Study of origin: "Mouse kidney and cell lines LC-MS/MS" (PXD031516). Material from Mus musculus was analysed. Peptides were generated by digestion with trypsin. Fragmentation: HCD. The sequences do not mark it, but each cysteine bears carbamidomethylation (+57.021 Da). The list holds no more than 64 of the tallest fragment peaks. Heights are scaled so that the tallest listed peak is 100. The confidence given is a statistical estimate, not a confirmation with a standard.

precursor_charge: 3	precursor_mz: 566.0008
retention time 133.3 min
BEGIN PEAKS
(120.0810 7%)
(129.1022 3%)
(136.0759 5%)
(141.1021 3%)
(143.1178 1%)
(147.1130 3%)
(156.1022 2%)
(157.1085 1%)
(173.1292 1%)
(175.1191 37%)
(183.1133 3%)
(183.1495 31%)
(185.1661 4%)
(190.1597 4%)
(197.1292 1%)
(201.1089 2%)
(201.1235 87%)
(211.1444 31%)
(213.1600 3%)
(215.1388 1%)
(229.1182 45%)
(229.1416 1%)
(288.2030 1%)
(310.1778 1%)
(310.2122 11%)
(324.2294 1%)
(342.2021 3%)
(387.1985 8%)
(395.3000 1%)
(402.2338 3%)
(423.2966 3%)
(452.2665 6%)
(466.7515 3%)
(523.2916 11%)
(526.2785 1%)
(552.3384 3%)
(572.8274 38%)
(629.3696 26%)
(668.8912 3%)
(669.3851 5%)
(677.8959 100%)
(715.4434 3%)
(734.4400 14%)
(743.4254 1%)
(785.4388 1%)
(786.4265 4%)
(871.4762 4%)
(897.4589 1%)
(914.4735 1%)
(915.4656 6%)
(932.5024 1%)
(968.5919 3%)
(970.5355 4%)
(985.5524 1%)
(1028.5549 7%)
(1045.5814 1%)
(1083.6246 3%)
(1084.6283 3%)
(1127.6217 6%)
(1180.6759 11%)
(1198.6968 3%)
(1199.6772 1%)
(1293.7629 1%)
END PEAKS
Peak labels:
- 175.1191: y1
- 387.1985: y3
- 402.2338: y6(2+)
- 932.5024: y7
- 466.7515: y7(2+)
- 1045.5814: y8
- 523.2916: y8(2+)
- 572.8274: y9(2+)
- 629.3696: y10(2+)
- 677.8959: y11(2+)
- 452.2665: y11(3+)
- 734.4400: y12(2+)
- 229.1182: b2
- 342.2021: b3
- 552.3384: b5
- 157.1085: y1-H2O
- 526.2785: y4-NH3
- 785.4388: y6-H2O
- 786.4265: y6-NH3
- 915.4656: y7-NH3
- 1028.5549: y8-NH3
- 1127.6217: y9-NH3
- 668.8912: y11-H2O(2+)
- 669.3851: y11-NH3(2+)
- 201.1235: a2
- 183.1495: int(IP-CO)
- 185.1661: int(LV-CO)
- 211.1444: int(IP)
- 213.1600: int(LV)
- 310.2122: int(PLV)
- 324.2294: int(IIP)
- 423.2966: int(IPLV)
- 120.0810: imm F
Peptide call: DIIPLVLEFLRPDR
Reliability: 0.99
Mods: none
Matched intensity: 87%
Bond coverage: 9 of 13
Source protein: Proteasome activator complex subunit 4 (Psme4, Q5SSW2)
Organism: Mus musculus
Neutral mass: 1694.981 Da